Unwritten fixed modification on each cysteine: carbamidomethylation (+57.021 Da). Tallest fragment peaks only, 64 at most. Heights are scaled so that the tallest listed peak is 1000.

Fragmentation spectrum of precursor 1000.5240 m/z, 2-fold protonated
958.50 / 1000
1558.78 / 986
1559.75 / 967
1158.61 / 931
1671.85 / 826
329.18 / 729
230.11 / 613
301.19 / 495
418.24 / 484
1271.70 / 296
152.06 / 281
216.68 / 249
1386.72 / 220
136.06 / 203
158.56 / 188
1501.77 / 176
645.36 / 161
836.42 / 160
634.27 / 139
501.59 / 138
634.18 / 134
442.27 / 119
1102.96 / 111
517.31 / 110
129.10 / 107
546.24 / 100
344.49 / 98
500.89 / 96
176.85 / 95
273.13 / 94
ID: TAGVLGDDLSLNAQQVSGVR
Certainty: near certain, 99%
Close rivals: none found
Bonds covered: 11 of 19
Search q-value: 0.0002
Source protein: Inner membrane protein YedI (yedI, P46125)
Observed mass: 1999.033 Da
Order not fixed by the main ion series: T1-G3, S10-L11, N12-Q14, S17-R20
What each peak is:
958.50 / 1000 "y9"
1558.78 / 986 "y15"
1559.75 / 967 "n/a"
1158.61 / 931 "y11"
1671.85 / 826 "y16"
329.18 / 729 "b4"
230.11 / 613 "b3"
301.19 / 495 "a4"
418.24 / 484 "y4"
1271.70 / 296 "y12"
152.06 / 281 "n/a"
216.68 / 249 "n/a"
1386.72 / 220 "y13"
136.06 / 203 "n/a"
158.56 / 188 "n/a"
1501.77 / 176 "y14"
645.36 / 161 "y6"
836.42 / 160 "y16++"
634.27 / 139 "n/a"
501.59 / 138 "n/a"
634.18 / 134 "n/a"
442.27 / 119 "b5"
1102.96 / 111 "n/a"
517.31 / 110 "y5"
129.10 / 107 "n/a"
546.24 / 100 "n/a"
344.49 / 98 "n/a"
500.89 / 96 "n/a"
176.85 / 95 "n/a"
273.13 / 94 "n/a"

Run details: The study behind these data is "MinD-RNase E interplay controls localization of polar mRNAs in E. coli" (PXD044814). Organism: Escherichia coli. Minicells purified and lysed; anti-GFP pull-down of MS2-GFP-bound mRNA-protein complexes; on-bead trypsin digestion, C18 stage tips; nano-UPLC (Easy-nLC1000) 240-min gradient on Q Exactive Plus, HCD; MaxQuant/Perseus analysis. Conditions of this sample: strain: chi1488 (minicell-producing); material: minicells (cell poles); extract: anti-GFP pull-down of MS2-GFP-bound RNA, on-bead tryptic digest. The enzyme used for digestion was trypsin. The instrument in this experiment was Q Exactive Plus. Fragment peaks have been charge-reduced to 1+ wherever their charge could be determined.